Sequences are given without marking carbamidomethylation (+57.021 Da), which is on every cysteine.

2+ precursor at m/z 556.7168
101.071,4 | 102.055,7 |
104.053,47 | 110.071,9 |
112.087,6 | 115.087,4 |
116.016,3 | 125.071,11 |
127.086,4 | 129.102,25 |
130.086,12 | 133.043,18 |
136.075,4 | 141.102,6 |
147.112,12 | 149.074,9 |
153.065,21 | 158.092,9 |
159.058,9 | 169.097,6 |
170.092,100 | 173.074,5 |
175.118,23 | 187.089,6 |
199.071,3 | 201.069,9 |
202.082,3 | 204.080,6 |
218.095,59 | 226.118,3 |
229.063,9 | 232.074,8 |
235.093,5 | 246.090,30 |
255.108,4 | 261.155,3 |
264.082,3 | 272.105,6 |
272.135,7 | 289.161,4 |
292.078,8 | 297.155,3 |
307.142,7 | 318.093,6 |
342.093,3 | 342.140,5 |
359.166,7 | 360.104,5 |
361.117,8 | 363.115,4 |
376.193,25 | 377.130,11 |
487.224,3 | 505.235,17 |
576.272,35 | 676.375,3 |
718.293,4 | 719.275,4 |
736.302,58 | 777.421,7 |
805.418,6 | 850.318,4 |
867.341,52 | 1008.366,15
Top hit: NMMCAESNR, firm, 99%
Theoretical neutral mass: 1111.4209 Da
Mass error: -1.7 ppm
Bond coverage: 7 of 8
Organism: Rattus norvegicus
Peak annotations:
175.118 y1 +R
289.161 y2 +N
376.193 y3 +S
505.235 y4 +E
576.272 y5 +A
736.302 y6 +C
867.341 y7 +M
246.090 b2 +NM
377.130 b3 +M
158.092 y1-NH3
272.135 y2-NH3
359.166 y3-NH3
487.224 y4-H2O
718.293 y6-H2O
719.275 y6-NH3
850.318 y7-NH3
229.063 b2-NH3
360.104 b3-NH3
218.095 a2
202.082 int SN
204.080 int CA-CO
232.074 int CA
264.082 int MC-CO
292.078 int MC
361.117 int CAE
363.115 int MCA
102.055 Imm-E
104.053 Imm-M
112.087 Imm-R-NH3
133.043 Imm-C(cam)

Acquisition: organism=Rattus norvegicus. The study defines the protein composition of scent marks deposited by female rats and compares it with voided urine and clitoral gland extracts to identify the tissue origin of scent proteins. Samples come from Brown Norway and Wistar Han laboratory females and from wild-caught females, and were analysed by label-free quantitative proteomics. The sample: method: nanoLC-MS/MS, data-dependent acquisition, label-free. Peptides were generated by digestion with trypsin.